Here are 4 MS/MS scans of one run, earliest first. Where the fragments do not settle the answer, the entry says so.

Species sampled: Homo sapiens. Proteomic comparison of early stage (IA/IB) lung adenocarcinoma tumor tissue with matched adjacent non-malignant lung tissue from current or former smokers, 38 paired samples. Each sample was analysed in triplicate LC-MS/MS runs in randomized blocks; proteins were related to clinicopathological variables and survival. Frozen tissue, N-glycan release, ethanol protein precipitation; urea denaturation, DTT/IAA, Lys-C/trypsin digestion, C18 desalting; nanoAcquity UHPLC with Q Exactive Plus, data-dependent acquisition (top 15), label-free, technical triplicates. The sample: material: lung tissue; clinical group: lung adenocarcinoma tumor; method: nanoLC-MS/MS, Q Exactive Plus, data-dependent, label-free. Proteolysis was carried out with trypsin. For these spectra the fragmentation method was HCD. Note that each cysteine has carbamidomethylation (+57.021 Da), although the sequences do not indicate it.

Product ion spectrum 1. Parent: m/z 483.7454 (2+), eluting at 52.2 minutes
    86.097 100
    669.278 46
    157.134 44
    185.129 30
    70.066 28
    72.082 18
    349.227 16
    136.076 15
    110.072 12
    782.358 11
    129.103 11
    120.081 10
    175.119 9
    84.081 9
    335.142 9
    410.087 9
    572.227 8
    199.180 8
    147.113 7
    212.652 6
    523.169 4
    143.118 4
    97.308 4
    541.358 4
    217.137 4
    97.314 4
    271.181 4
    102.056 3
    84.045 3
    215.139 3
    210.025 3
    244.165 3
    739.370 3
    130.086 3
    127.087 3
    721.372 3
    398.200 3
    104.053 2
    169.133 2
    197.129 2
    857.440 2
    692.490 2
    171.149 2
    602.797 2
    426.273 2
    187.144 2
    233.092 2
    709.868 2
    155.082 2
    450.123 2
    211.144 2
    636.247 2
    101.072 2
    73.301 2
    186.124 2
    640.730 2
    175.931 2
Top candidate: [+42.0106]-AALQHCPK - 40% or something else - 60%
Neutral mass: 965.476 Da
Peak identities: {"147.11": "y1", "244.17": "y2", "129.10": "y1-H2O", "130.09": "y1-NH3", "70.07": "imm. P", "84.05": "imm. Q-NH3", "84.08": "imm. K-NH3", "86.10": "imm. L/I", "101.07": "imm. Q", "110.07": "imm. H"}

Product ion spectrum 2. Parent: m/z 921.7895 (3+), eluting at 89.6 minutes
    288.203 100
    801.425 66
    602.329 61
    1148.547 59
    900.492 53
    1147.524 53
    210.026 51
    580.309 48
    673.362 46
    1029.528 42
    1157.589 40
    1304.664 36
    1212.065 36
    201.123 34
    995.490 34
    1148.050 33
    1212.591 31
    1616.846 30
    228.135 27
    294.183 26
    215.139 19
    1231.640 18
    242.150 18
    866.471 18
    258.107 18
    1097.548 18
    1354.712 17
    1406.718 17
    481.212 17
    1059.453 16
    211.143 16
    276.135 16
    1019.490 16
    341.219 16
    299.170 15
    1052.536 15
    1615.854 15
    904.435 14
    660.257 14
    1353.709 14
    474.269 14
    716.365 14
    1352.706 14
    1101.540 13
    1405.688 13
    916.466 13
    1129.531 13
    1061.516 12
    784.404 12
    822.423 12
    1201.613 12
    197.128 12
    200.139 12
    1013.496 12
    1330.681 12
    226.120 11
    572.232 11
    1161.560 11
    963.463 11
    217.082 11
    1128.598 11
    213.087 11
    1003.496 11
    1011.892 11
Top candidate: QAFQDWSNVAPLTFQEVQAGAADIR picked at isotope +1 - 90%
Chemical formula: C123H184N34O39
Intensity explained: 42%
Neutral mass: 2762.347 Da (M+1 peak)
Peak identities: {"288.20": "y2", "474.27": "y4", "602.33": "y6", "673.36": "y7", "801.43": "y8", "900.49": "y9", "1029.53": "y10", "1157.59": "y11", "1304.66": "y12", "1405.69": "y13", "1615.85": "y15", "1147.52": "b10", "784.40": "y8-NH3", "1059.45": "b9-NH3", "258.11": "internal AAD", "299.17": "internal VQA", "716.37": "internal PLTFQE", "1616.85": "y15 iso1"}

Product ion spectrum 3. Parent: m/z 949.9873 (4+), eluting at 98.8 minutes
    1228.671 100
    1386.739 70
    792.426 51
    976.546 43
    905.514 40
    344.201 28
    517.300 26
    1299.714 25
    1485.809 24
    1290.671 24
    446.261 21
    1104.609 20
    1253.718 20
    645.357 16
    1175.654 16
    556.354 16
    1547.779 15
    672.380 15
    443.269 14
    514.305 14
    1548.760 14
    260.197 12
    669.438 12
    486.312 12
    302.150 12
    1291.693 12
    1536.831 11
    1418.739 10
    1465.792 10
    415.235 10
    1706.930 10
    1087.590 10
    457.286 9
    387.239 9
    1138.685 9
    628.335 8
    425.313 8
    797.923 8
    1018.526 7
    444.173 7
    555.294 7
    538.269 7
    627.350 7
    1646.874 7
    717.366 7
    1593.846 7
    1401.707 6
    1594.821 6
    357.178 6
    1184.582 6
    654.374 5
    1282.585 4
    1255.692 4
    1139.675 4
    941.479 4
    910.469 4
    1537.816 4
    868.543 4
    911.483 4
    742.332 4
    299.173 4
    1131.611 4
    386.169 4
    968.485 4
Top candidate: MLVVLLQANRDPDAGIDEAQVEQDAQALFQAGELK picked at isotope +1 - 90%
Chemical formula: C164H267N45O56S
Intensity explained: 54%
Neutral mass: 3795.920 Da (M+1 peak)
Peak identities: {"260.20": "y2", "446.26": "y4", "517.30": "y5", "645.36": "y6", "792.43": "y7", "905.51": "y8", "976.55": "y9", "1104.61": "y10", "1175.65": "y11", "1290.67": "y12", "1418.74": "y13", "1547.78": "y14", "344.20": "b3", "443.27": "b4", "556.35": "b5", "669.44": "b6", "868.54": "b8", "1138.69": "b10", "1253.72": "b11", "627.35": "b11(2+)", "1465.79": "b13", "1536.83": "b14", "1593.85": "b15", "1706.93": "b16", "911.48": "b17(2+)", "628.34": "y6-NH3", "1087.59": "y10-NH3", "1401.71": "y13-NH3", "299.17": "internal AQV", "357.18": "internal QVE", "386.17": "internal DAQA", "425.31": "internal LVVL", "444.17": "internal DEAQ"}

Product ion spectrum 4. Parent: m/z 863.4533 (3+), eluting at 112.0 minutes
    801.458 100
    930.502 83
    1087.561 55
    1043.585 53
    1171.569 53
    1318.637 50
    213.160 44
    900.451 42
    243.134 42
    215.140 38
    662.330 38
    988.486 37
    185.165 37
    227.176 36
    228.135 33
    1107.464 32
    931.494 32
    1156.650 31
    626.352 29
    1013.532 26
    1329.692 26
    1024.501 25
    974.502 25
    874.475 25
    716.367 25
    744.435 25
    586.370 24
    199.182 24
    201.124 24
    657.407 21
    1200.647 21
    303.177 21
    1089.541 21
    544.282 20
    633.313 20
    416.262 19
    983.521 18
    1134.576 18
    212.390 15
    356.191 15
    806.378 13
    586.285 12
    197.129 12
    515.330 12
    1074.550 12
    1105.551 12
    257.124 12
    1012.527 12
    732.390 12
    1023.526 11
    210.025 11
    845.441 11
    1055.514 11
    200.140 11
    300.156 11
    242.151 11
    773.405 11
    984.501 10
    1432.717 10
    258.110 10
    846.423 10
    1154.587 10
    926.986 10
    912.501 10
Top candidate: IVVQGEPGDEFFIILEGSAAVLQR picked at isotope +1 - 90%
Chemical formula: C118H187N29O36
Intensity explained: 52%
Neutral mass: 2587.338 Da (M+1 peak)
Peak identities: {"303.18": "y2", "416.26": "y3", "515.33": "y4", "586.37": "y5", "657.41": "y6", "744.44": "y7", "801.46": "y8", "930.50": "y9", "1043.59": "y10", "1074.55": "y20(2+)", "213.16": "b2", "626.35": "b6", "1024.50": "b10", "1171.57": "b11", "1318.64": "b12", "912.50": "y9-H2O", "185.17": "a2", "199.18": "internal II-CO", "200.14": "internal VQ-CO", "215.14": "internal LE-CO", "227.18": "internal II", "228.14": "internal VQ", "242.15": "internal LQ", "243.13": "internal LE", "300.16": "internal LEG"}